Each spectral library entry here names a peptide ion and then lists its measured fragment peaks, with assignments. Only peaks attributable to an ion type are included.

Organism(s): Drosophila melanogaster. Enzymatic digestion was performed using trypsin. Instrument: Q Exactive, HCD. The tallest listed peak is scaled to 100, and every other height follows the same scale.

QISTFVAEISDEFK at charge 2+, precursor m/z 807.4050
Masse 101.071 Int. 19 a1
Masse 120.081 Int. 51 imm. F
Masse 129.102 Int. 35 y1-H2O
Masse 130.086 Int. 12 y1-NH3
Masse 147.113 Int. 17 y1
Masse 171.112 Int. 9 internal-VA
Masse 173.129 Int. 7 internal-IS-CO
Masse 201.085 Int. 7 internal-AE
Masse 201.124 Int. 9 internal-IS
Masse 214.155 Int. 100 a2
Masse 224.139 Int. 20 b2-H2O
Masse 225.123 Int. 10 b2-NH3
Masse 242.150 Int. 26 b2
Masse 249.123 Int. 8 internal-TF
Masse 294.181 Int. 28 y2
Masse 311.171 Int. 14 b3-H2O
Masse 312.154 Int. 11 b3-NH3
Masse 318.144 Int. 10 internal-STF-H2O
Masse 329.183 Int. 7 b3
Masse 332.108 Int. 9 internal-SDE
Masse 336.155 Int. 8 internal-STF
Masse 405.214 Int. 14 y3-H2O
Masse 412.219 Int. 9 b4-H2O
Masse 413.200 Int. 9 b4-NH3
Masse 423.225 Int. 9 y3
Masse 538.251 Int. 11 y4
Masse 559.283 Int. 7 b5-H2O
Masse 560.272 Int. 7 b5-NH3
Masse 625.282 Int. 38 y5
Masse 658.360 Int. 7 b6-H2O
Masse 738.367 Int. 24 y6
Masse 798.407 Int. 12 parent-H2O 2+
Masse 858.433 Int. 8 b8-H2O
Masse 867.412 Int. 21 y7
Masse 938.445 Int. 55 y8
Masse 1037.515 Int. 36 y9
Masse 1184.584 Int. 16 y10
Masse 1285.625 Int. 8 y11
Masse 1372.666 Int. 31 y12
Certainty: confident

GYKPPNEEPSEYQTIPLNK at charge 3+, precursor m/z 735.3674
Masse 101.071 Int. 11 imm. Q
Masse 102.055 Int. 13 imm. E
Masse 129.102 Int. 81 y1-H2O
Masse 130.087 Int. 5 y1-NH3
Masse 136.076 Int. 54 imm. Y
Masse 147.113 Int. 11 y1
Masse 193.097 Int. 21 a2
Masse 244.129 Int. 9 y2-NH3
Masse 261.155 Int. 29 y2
Masse 296.124 Int. 9 internal-EPS-H2O
Masse 309.155 Int. 8 internal-PPN
Masse 314.134 Int. 7 internal-EPS
Masse 325.186 Int. 22 internal-PLN
Masse 374.240 Int. 6 y3
Masse 438.198 Int. 14 internal-PPNE
Masse 454.268 Int. 7 y4-NH3
Masse 471.292 Int. 100 y4
Masse 567.238 Int. 27 internal-PPNEE
Masse 584.377 Int. 7 y5
Masse 685.426 Int. 14 y6
Masse 786.378 Int. 6 b7
Masse 796.461 Int. 6 y7-NH3
Masse 813.485 Int. 6 y7
Masse 897.409 Int. 6 b8-H2O
Masse 915.422 Int. 16 b8
Masse 976.547 Int. 5 y8
Certainty: confident

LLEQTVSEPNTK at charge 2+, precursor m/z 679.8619
Masse 101.071 Int. 10 imm. Q
Masse 102.055 Int. 8 imm. E
Masse 129.102 Int. 13 y1-H2O
Masse 130.086 Int. 7 y1-NH3
Masse 147.113 Int. 12 y1
Masse 173.128 Int. 4 internal-TV-CO
Masse 199.071 Int. 4 internal-SE-H2O
Masse 199.180 Int. 80 a2
Masse 201.123 Int. 4 internal-TV
Masse 212.103 Int. 16 internal-PN
Masse 215.139 Int. 7 internal-LE-CO
Masse 217.081 Int. 3 internal-SE
Masse 227.175 Int. 43 b2
Masse 230.113 Int. 5 internal-QT
Masse 230.149 Int. 4 y2-H2O
Masse 240.098 Int. 19 internal-EQ-H2O
Masse 243.133 Int. 10 internal-LE
Masse 248.160 Int. 12 y2
Masse 258.108 Int. 12 internal-EQ
Masse 295.140 Int. 4 internal-PNT-H2O
Masse 313.150 Int. 13 internal-PNT
Masse 323.135 Int. 10 internal-EPN-H2O
Masse 341.145 Int. 13 internal-EPN
Masse 345.176 Int. 5 y3-NH3
Masse 356.217 Int. 9 b3
Masse 359.155 Int. 4 internal-EQT
Masse 362.204 Int. 5 y3
Masse 371.193 Int. 6 internal-LEQ
Masse 441.248 Int. 8 y4-H2O
Masse 442.230 Int. 11 y4-NH3
Masse 459.256 Int. 100 y4
Masse 493.251 Int. 7 y9-H2O 2+
Masse 567.316 Int. 3 b5-H2O
Masse 570.289 Int. 8 y5-H2O
Masse 588.299 Int. 8 y5
Masse 657.319 Int. 3 y6-H2O
Masse 671.355 Int. 4 parent-NH3 2+
Masse 675.330 Int. 49 y6
Masse 774.399 Int. 22 y7
Masse 875.446 Int. 29 y8
Masse 1003.505 Int. 9 y9
Masse 1114.536 Int. 6 y10-H2O
Masse 1132.549 Int. 15 y10
Certainty: confident